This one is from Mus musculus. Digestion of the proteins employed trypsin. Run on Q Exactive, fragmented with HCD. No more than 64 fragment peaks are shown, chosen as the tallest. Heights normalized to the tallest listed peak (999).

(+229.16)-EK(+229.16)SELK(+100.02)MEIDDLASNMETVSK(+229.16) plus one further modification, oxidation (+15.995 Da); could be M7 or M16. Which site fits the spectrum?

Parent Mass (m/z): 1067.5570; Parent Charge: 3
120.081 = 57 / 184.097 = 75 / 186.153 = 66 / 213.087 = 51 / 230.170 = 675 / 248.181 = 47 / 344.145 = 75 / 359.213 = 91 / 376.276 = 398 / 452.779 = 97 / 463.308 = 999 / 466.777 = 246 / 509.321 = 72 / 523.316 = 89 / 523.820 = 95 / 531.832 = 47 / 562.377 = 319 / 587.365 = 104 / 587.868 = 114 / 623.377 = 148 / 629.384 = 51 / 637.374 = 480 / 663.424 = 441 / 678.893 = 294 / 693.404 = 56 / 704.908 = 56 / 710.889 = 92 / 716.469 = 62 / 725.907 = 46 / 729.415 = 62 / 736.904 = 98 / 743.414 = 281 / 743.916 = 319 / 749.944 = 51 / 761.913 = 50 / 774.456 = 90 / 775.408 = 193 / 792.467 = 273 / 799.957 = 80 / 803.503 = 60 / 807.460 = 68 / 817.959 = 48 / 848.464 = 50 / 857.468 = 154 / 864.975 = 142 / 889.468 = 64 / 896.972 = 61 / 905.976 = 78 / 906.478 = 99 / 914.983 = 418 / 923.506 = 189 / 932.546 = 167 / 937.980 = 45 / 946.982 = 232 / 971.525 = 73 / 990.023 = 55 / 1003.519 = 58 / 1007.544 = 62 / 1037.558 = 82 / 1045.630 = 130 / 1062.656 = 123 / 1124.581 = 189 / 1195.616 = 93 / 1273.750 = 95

With the modification on M7 there is a fit to b8++ at 775.408, y6 at 923.506 and b11++ at 946.982; with it on M16 there is not. The modified site is M7, giving (+229.16)-EK(+229.16)SELK(+100.02)M(+15.99)EIDDLASNMETVSK(+229.16).

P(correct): 90%
Labelled peaks: 230.170 -> whole tag; 344.145 -> int IDD; 359.213 -> b1; 376.276 -> y1; 463.308 -> y2; 466.777 -> b4++; 523.316 -> b5++; 523.820 -> b5++ iso1; 562.377 -> y3; 637.374 -> b6++; 663.424 -> y4; 710.889 -> b7++; 716.469 -> b2; 774.456 -> y5-H2O; 775.408 -> b8++; 792.467 -> y5; 803.503 -> b3; 889.468 -> b10++; 906.478 -> y6-NH3; 923.506 -> y6; 932.546 -> b4; 937.980 -> b11-H2O++; 946.982 -> b11++; 1003.519 -> b12++; 1037.558 -> y7; 1045.630 -> b5; 1124.581 -> y8; 1195.616 -> y9; 1273.750 -> b6